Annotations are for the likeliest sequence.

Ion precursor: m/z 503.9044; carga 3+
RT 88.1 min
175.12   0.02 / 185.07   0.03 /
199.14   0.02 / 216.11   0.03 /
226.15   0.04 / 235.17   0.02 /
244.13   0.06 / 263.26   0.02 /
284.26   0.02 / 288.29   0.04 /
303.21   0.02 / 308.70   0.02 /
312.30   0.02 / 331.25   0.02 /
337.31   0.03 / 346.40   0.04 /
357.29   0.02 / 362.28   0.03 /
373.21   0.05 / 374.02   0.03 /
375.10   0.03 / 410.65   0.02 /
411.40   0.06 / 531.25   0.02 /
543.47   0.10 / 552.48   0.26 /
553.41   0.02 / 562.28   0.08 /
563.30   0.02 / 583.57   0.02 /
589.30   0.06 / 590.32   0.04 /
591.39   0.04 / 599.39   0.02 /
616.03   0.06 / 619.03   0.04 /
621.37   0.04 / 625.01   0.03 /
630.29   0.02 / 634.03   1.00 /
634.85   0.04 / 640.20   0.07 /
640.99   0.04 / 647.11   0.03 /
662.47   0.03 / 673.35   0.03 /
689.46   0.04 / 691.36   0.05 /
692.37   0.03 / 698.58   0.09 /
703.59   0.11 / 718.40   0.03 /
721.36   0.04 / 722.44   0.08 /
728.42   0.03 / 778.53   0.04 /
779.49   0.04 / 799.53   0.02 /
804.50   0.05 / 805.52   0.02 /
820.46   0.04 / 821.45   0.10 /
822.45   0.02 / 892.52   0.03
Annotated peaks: y(10)++ (634.03) | y(9)++ (552.48) | y(9)-H2O++ (543.47) | y(11)++ (698.58) | y(4) (562.28) | b(2) (244.13) | b(5)-H2O (589.30) | y(5) (691.36) | y(6) (804.50) | b(2)-H2O (226.15) | y(5) iso1 (692.37) | a(2) (216.11) | y(5)-H2O (673.35) | y(1) (175.12) | y(4) iso1 (563.30) | y(6) iso1 (805.52) | y(2) (312.30)
Match: NEYEAVLESYHR [almost certain, 99%]
Elemental formula: C66H96N18O23
Mass error: +1.2 ppm
Backbone bonds with an ion: 8 of 11
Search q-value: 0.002
From protein: GMP synthase [glutamine-hydrolyzing] (guaA, Q6MLD2)
Residues: 251-262
Measured neutral mass: 1508.691 Da
Order not shown by the fragments: E4-V6, S9-Y10

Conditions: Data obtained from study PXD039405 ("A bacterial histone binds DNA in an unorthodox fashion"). Sample details: organism: Bdellovibrio bacteriovorus; material: cells; extract: sucrose gradient top fraction (soluble cytosolic proteins); method: LTQ Orbitrap Velos, CID, 120 min stepped gradient. Digestion enzyme: trypsin. Fragmentation by CID. The fragment scans are low resolution (about ±0.5 m/z).